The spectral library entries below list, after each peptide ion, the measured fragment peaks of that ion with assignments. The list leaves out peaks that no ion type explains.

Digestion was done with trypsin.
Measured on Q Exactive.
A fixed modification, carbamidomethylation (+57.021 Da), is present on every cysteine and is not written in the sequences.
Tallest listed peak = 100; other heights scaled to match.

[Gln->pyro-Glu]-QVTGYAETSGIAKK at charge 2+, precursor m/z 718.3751
129.103	35	y1-H2O
130.087	13	y1-NH3
136.077	47	immonium Y
147.114	15	y1
193.098	13	b2-H2O
294.146	16	b3-H2O
312.156	10	b3
351.165	28	b4-H2O
369.178	59	b4
504.249	13	a5
532.238	18	b5
562.801	14	y11++
603.383	12	y6
613.326	46	y12++
704.430	31	y7
833.471	49	y8
904.518	100	y9
Posterior probability: 99%